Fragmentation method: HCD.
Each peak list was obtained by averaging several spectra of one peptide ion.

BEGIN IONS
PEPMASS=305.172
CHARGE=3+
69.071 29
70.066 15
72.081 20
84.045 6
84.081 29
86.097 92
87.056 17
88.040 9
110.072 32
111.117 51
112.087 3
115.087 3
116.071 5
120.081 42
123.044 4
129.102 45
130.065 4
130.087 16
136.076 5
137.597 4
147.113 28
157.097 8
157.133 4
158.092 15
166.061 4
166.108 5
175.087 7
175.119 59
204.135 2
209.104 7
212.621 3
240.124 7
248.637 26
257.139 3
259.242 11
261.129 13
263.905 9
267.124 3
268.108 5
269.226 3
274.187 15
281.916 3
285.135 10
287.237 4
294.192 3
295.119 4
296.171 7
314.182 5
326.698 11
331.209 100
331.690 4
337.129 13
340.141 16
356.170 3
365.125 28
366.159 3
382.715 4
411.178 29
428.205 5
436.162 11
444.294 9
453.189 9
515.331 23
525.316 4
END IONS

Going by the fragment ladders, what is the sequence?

Precursor neutral mass is 912.494 Da (m/z 305.172, charge state 3+).

The y series is read from the C-terminus and starts from water plus a proton (19.018):
y1 175.119: +156.101 = R
y2 274.187: +99.068 = V
y3 331.209: +57.022 = G
y4 444.294: +113.085 = L/I
y5 515.331: +71.037 = A
Last y ion to MH+: 398.17 = residues not identified by this step

What the steps support is [398.17 Da]ALGVR; they leave the rest open. Leu and Ile weigh the same, so both are written L.

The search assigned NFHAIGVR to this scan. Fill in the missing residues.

- NFH: calculated 398.170, observed 398.17
Whole peptide: calculated 912.493 Da, measured 912.494.

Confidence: 99%
Peaks accounted for:
ion	m/z
imm V	72.081
imm L/I	86.097
a1	87.056
imm H	110.072
imm R-NH3	112.087
imm F	120.081
int(GV-CO)	129.102
y2++	137.597
int(GV)	157.097
y1-NH3	158.092
y3++	166.108
y1	175.119
int(HA)	209.104
int(FH-CO)	257.139
y2	274.187
int(FH)	285.135
y3-NH3	314.182
y6++	326.698
y3	331.209
int(FHA)	356.170
y4	444.294
b4-NH3	453.189
y5	515.331